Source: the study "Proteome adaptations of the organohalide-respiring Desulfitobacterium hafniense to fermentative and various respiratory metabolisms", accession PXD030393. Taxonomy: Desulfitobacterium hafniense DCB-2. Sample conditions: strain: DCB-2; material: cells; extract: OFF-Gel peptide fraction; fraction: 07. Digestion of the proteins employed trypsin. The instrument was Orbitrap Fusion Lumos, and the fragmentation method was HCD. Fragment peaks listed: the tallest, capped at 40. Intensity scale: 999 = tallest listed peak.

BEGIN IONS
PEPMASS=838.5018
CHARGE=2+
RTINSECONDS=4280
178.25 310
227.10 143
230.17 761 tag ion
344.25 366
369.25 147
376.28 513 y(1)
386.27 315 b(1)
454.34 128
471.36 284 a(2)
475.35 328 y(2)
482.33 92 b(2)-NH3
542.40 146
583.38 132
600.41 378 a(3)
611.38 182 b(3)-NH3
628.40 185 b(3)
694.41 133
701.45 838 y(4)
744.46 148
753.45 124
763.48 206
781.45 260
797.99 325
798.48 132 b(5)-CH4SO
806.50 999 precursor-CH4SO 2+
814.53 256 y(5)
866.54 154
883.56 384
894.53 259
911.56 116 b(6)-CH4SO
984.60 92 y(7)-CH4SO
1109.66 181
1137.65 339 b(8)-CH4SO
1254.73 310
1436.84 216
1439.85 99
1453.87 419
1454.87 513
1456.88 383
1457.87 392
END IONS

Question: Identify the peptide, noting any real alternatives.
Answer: (tmt)-RIEM(ox)SIPEVK(tmt)
Match probability: 99%
Other contenders: none

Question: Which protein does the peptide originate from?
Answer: CheC, inhibitor of MCP methylation (Dhaf_4130, B8FTP7), residues 33 to 42.

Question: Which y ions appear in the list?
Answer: y1, y2, y4 and y5.

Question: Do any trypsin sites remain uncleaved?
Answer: Yes, 1: after R1.

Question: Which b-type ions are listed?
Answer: b1 and b3.